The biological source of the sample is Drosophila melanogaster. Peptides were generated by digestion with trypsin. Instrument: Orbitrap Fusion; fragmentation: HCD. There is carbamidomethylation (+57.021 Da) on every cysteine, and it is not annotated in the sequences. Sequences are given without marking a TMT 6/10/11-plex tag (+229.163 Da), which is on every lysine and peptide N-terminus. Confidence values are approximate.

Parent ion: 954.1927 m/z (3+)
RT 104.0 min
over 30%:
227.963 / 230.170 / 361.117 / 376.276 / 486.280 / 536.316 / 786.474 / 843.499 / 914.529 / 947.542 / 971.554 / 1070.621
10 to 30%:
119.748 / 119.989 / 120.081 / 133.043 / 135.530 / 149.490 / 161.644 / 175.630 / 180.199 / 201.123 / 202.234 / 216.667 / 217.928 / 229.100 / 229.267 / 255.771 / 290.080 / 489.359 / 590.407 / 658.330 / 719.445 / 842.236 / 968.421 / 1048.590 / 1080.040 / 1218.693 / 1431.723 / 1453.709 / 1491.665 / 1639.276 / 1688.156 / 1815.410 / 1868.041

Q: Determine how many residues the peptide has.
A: Its length is 23 residues.

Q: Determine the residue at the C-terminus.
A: K = lysine.

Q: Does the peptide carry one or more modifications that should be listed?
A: The answer is no.

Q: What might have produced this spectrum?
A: LLCGLGAGVCEAIVAVTPMETIK
Est. probability: 99%

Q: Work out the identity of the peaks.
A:
- 133.043: immonium C(cam)
- 201.123: int. VT
- 229.100: int. PM
- 230.170: cleaved tag
- 290.080: int. CE
- 361.117: int. CEA
- 376.276: y1
- 489.359: y2
- 590.407: y3
- 719.445: y4
- 786.474: b5
- 843.499: b6
- 914.529: b7
- 947.542: y6
- 971.554: b8
- 1048.590: y7
- 1070.621: b9
- 1218.693: y9

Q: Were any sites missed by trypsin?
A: No site was missed.